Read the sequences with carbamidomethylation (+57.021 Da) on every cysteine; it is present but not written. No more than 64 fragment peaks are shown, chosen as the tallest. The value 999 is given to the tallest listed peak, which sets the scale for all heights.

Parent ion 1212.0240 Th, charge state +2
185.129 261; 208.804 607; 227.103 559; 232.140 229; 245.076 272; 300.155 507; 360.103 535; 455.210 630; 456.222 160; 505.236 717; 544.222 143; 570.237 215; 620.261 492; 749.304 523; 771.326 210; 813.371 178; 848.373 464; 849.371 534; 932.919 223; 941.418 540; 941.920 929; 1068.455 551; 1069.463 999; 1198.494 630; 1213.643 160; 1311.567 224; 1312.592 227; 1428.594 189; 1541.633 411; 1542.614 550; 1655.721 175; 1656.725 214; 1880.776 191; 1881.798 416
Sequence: ALDEDPELDDLEGYVEDSGEGR
P(correct): 90%
Calculated monoisotopic mass: 2422.0296 Da
Matched intensity: 40%
Protein match: 6-phosphogluconate dehydrogenase-like protein (RAM_00015, A0A9R0NQ06)
Location: 220-241
Measured neutral mass: 2422.033 Da
Assigned peaks: 185.129: b2; 232.140: y2; 300.155: b3; 360.103: internal DED; 455.210: internal DPEL; 505.236: y5; 544.222: b5; 570.237: internal PELDD; 620.261: y6; 749.304: y7; 848.373: y8; 1068.455: y10; 1656.725: b15-H2O

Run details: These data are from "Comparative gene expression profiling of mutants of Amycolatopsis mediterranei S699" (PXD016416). Organism(s): Amycolatopsis mediterranei S699. The sample: material: cells. Cleavage enzyme: trypsin. Spectra were acquired on Q Exactive.